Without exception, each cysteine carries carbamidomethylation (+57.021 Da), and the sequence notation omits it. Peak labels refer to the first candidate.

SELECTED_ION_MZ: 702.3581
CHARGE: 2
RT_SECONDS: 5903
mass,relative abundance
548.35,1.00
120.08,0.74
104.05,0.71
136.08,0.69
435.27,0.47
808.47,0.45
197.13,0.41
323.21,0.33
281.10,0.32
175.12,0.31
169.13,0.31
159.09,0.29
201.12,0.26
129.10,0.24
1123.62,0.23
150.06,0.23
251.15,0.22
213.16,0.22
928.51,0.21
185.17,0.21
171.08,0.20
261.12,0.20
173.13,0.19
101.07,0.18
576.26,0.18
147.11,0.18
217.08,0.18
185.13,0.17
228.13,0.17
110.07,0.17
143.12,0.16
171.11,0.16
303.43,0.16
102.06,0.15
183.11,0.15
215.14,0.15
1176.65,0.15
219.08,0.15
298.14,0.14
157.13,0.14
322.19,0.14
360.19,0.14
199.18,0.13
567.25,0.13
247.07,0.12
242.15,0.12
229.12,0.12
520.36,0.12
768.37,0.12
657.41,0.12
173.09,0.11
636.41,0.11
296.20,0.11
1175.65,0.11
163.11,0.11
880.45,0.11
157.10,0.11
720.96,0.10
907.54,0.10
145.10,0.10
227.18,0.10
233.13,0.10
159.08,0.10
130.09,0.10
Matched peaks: b5 (548.35); immonium M (104.05); immonium Y (136.08); b4 (435.27); b7 (808.47); b6 2+ (323.21); y2 (281.10); b10 (1123.62); y1 (150.06); b2 (251.15); internal-PYVTD (576.26); immonium H (110.07); b3 (322.19); internal-PYV (360.19); a5 (520.36); b8 (907.54)
Peptide candidates: {"HLALLPYVTDMM": 0.99}
Mods: none
Formula: C64H102N14O17S2
Precursor mass error: +2.0 ppm
Bonds covered: 9 of 11
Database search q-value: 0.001
Peptide ends: one end was not made by the enzyme

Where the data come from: The peptides result from digestion with trypsin. How were the ions fragmented? By HCD.